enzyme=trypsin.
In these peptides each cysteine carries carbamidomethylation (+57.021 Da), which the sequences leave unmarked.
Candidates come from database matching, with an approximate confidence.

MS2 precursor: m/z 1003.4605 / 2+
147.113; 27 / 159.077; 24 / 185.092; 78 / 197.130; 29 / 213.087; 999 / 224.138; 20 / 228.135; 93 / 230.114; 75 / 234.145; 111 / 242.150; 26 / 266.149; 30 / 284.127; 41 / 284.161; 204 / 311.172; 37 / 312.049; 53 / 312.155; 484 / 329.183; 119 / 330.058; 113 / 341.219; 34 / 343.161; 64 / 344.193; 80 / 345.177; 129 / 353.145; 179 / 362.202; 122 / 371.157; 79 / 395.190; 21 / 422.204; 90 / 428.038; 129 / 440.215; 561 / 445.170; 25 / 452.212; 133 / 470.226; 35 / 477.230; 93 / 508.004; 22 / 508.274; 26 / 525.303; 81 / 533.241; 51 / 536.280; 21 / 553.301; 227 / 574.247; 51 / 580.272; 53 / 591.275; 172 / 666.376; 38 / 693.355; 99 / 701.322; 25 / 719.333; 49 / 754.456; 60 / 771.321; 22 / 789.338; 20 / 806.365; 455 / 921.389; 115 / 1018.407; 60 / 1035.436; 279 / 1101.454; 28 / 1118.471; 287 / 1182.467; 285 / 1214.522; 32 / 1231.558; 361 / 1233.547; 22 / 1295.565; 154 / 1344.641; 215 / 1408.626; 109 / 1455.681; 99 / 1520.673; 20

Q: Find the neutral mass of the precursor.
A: Neutral mass = 2 × (m/z − 1.00728) = 2004.906 Da.

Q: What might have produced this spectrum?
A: SAPDVQLLM[Oxidation]NDSQNDQSK (0.99)

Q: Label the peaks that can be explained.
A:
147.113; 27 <y1> / 159.077; 24 <b2> / 185.092; 78 <?> / 197.130; 29 <?> / 213.087; 999 <?> / 224.138; 20 <?> / 228.135; 93 <a3> / 230.114; 75 <?> / 234.145; 111 <y2> / 242.150; 26 <?> / 266.149; 30 <?> / 284.127; 41 <APD internal> / 284.161; 204 <?> / 311.172; 37 <?> / 312.049; 53 <?> / 312.155; 484 <PDV internal> / 329.183; 119 <?> / 330.058; 113 <?> / 341.219; 34 <VQL internal> / 343.161; 64 <a4> / 344.193; 80 <y3-H2O> / 345.177; 129 <y3-NH3> / 353.145; 179 <b4-H2O> / 362.202; 122 <y3> / 371.157; 79 <b4> / 395.190; 21 <?> / 422.204; 90 <?> / 428.038; 129 <?> / 440.215; 561 <PDVQ internal> / 445.170; 25 <NDSQ internal> / 452.212; 133 <b5-H2O> / 470.226; 35 <b5> / 477.230; 93 <y4> / 508.004; 22 <?> / 508.274; 26 <?> / 525.303; 81 <?> / 533.241; 51 <?> / 536.280; 21 <?> / 553.301; 227 <PDVQL internal> / 574.247; 51 <y5-NH3> / 580.272; 53 <b6-H2O> / 591.275; 172 <y5> / 666.376; 38 <?> / 693.355; 99 <b7-H2O> / 701.322; 25 <y6-H2O> / 719.333; 49 <y6> / 754.456; 60 <?> / 771.321; 22 <?> / 789.338; 20 <y7-NH3> / 806.365; 455 <y7> / 921.389; 115 <y8> / 1018.407; 60 <y9-NH3> / 1035.436; 279 <y9> / 1101.454; 28 <?> / 1118.471; 287 <y10-CH4SO> / 1182.467; 285 <y10> / 1214.522; 32 <?> / 1231.558; 361 <y11-CH4SO> / 1233.547; 22 <?> / 1295.565; 154 <y11> / 1344.641; 215 <y12-CH4SO> / 1408.626; 109 <y12> / 1455.681; 99 <?> / 1520.673; 20 <?>

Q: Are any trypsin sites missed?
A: The peptide contains none.

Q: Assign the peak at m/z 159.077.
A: The ion b2 gives the peak at m/z 159.077; it corresponds to the first 2 residues (SA), charge 1+.

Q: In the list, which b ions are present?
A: b2, b4 and b5.

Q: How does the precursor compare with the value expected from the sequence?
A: m/z calculated: 1003.4602. Resulting error: +0.3 ppm.